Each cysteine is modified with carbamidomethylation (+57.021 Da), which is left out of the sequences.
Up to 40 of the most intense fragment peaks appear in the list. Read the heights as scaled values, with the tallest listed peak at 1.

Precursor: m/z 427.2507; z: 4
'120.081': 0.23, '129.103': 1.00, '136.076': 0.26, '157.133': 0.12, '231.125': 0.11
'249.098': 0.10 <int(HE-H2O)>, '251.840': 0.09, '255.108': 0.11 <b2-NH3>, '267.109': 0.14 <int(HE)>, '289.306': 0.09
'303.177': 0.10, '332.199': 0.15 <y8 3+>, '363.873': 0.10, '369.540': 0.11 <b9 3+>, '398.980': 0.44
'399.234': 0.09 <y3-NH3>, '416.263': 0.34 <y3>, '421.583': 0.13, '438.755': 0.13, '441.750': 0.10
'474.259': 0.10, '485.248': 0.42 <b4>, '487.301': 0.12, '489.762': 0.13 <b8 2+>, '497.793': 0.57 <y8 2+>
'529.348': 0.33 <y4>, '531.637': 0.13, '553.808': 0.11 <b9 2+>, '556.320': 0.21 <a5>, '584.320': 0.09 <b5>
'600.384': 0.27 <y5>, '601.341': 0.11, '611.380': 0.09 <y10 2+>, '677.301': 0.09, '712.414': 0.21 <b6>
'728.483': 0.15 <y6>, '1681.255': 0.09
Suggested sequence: DRVNVKHEKALQRI (confidence 99%)
Molecular formula: C73H128N26O21 | Calculated monoisotopic mass: 1704.9747 Da | Mass error: -0.6 ppm | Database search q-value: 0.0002 | From protein: Eukaryotic translation initiation factor 3 subunit D (LOC113492047, A0A7E5VA16) | Position in protein: 203-216 | Order taken from the database: D1-N4, H7-E8, Q12-I14

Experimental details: The biological source of the sample is Trichoplusia ni. The sample: strain: High Five cells; material: purified recombinant human UBR4/KCMF1/CALM1 complex with copurified insect proteins; extract: HisTrap affinity and size-exclusion purification. Protein cleavage by Asp-N. Spectra were recorded on Orbitrap Exploris 480 using HCD fragmentation.